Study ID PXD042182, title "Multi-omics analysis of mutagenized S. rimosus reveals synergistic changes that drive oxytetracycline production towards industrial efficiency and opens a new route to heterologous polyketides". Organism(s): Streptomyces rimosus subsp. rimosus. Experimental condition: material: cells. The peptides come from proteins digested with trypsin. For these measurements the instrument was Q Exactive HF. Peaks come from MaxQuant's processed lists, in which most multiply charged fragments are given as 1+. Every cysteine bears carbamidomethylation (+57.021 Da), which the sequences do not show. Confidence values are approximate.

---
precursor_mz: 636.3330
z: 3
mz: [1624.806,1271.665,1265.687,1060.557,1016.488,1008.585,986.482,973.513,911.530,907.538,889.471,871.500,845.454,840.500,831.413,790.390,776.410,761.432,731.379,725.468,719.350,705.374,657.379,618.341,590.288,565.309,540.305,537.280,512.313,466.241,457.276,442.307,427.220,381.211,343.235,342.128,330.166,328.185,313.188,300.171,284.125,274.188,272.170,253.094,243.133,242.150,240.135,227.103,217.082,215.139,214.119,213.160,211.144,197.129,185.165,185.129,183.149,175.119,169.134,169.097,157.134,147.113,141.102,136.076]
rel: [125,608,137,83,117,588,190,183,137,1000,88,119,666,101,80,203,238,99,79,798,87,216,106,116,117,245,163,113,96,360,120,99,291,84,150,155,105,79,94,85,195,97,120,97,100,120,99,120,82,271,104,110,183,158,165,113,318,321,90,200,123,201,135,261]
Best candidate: VNVNGGAIALGHPIGM(+15.99)SGAR
Conf.: 0.50
Also possible: none of these (0.50)
Ion assignments:
b_5-H2O: 466.241
y_1: 175.119
b_14(2+): 657.379
b_2: 214.119
b_3: 313.188
b_18(2+): 831.413